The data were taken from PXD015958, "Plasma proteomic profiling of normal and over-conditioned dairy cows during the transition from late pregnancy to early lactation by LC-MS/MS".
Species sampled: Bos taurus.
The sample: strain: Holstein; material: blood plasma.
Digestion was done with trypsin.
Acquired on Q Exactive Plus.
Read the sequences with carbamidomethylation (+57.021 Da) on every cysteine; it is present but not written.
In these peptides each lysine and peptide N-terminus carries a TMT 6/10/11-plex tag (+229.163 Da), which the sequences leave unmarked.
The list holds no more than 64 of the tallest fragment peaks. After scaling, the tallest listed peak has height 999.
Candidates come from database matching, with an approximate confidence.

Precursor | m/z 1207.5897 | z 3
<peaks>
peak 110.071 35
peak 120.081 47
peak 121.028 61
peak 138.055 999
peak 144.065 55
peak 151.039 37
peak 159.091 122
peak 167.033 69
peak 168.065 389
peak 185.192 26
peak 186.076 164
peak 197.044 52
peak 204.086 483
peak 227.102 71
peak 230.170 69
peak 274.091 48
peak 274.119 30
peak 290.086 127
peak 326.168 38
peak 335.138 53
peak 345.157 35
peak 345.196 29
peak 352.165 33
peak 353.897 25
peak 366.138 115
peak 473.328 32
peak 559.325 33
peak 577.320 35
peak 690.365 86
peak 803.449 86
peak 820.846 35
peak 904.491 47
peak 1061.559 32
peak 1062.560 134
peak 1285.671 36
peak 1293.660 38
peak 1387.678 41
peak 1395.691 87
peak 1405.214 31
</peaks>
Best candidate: DTLMITGTPEVTCVVVNVGHDNPEVQFSWF - 60%
Measured neutral mass: 3619.747 Da
Fragment matches: {"352.165": "y_2", "345.196": "b_1", "559.325": "b_3", "690.365": "b_4", "803.449": "b_5", "904.491": "b_6", "1062.560": "b_8", "1395.691": "b_24-H2O^2", "110.071": "imm H", "120.081": "imm F", "159.091": "imm W", "230.170": "tag ion"}